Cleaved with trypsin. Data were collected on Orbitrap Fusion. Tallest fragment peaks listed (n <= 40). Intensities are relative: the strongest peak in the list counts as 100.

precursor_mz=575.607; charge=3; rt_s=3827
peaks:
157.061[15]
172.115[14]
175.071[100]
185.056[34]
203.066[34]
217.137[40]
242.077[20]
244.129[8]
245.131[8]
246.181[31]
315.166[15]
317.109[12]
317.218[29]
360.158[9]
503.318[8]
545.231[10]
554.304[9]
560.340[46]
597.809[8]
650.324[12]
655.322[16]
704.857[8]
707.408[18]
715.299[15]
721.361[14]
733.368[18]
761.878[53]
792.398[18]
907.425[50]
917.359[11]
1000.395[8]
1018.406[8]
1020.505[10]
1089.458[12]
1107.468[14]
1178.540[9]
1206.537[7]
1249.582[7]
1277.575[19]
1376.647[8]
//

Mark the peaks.
175.071 = a2, 185.056 = b2-H2O, 203.066 = b2, 242.077 = b3-H2O, 244.129 = int GSV, 246.181 = y2, 315.166 = int GSVA, 317.109 = b4, 317.218 = y3, 503.318 = y5, 560.340 = y6, 597.809 = y11^2, 655.322 = y12^2, 704.857 = y13^2, 707.408 = y7, 733.368 = y14^2, 761.878 = y15^2, 917.359 = b9, 1000.395 = b10-H2O, 1018.406 = b10, 1020.505 = y10-H2O

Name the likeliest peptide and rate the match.
  DSGGVDRDDTFGSVAVK, probability 99%

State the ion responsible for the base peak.
The m/z 175.071 peak is a2, meaning the first 2 residues (DS), charge 1+, minus CO.

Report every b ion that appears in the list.
b2, b4, b9 and b10.